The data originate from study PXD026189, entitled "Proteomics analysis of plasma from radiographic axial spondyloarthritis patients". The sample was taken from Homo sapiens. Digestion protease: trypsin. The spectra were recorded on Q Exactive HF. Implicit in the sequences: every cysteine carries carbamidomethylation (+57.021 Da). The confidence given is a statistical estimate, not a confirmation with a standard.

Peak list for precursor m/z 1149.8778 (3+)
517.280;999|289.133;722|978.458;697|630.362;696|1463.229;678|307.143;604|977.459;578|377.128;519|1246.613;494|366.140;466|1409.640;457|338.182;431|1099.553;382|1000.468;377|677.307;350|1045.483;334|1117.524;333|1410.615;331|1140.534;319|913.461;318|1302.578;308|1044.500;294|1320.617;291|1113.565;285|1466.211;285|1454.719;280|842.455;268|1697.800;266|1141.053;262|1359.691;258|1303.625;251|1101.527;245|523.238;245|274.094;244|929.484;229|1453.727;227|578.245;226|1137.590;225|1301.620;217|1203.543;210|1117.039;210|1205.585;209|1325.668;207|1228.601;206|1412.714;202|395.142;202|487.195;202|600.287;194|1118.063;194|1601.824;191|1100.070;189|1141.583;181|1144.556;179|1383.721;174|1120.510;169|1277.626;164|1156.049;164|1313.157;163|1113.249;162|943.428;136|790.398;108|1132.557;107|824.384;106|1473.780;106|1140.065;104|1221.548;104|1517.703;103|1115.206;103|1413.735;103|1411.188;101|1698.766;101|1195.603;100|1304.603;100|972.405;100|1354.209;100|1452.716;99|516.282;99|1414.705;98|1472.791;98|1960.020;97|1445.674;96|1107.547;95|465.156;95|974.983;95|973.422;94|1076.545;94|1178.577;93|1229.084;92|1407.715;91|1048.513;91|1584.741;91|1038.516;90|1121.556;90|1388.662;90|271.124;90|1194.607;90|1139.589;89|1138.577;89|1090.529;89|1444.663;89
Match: unassigned
Precursor neutral mass: 3446.612 Da